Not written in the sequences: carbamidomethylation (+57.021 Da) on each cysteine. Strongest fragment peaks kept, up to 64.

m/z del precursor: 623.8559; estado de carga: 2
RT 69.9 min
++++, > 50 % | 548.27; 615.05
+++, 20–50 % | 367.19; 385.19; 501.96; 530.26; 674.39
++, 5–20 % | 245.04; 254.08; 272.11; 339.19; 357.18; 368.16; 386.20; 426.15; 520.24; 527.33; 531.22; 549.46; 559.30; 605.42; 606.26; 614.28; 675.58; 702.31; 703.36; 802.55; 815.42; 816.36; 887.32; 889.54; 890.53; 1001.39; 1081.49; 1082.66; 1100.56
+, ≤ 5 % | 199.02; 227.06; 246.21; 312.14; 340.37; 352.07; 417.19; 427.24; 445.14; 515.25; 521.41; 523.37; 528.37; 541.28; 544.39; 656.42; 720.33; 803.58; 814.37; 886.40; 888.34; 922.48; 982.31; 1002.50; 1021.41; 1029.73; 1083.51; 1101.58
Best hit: EDISKFPIAVK 99%
Modifications: none
Chemical formula: C58H95N13O17
Monoisotopic mass: 1245.6969 Da
Mass error: +0.3 ppm
Matched intensity: 43%
Bond coverage: 8 of 10
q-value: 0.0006
Taxon: Thermaerobacillus caldiproteolyticus
Order not shown by the fragments: P7-A9
Peak assignments: 227.06 (b2-H2O) | 245.04 (b2) | 246.21 (y2) | 417.19 (a4) | 445.14 (b4) | 501.96 (y9^2) | 527.33 (y5) | 528.37 (y5+i) | 559.30 (y10^2) | 615.05 (p-H2O^2) | 656.42 (y6-H2O) | 674.39 (y6) | 675.58 (y6+i) | 702.31 (b6-H2O) | 720.33 (b6) | 802.55 (y7) | 803.58 (y7+i) | 889.54 (y8) | 890.53 (y8+i) | 1001.39 (b9) | 1002.50 (b9+i) | 1100.56 (b10) | 1101.58 (b10+i)

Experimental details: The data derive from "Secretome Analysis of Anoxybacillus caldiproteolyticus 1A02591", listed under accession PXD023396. Species: Thermaerobacillus caldiproteolyticus. Secreted proteases of a thermophilic deep-sea hydrothermal vent bacterium were surveyed to understand its role in organic nitrogen degradation. The strain was grown in casein medium and the culture supernatant proteome was analysed in a single run. Proteins were subjected to digestion with trypsin. Peptides were fragmented with CID and the spectra were recorded on LTQ Orbitrap Elite. The fragment scans are low resolution (about ±0.5 m/z).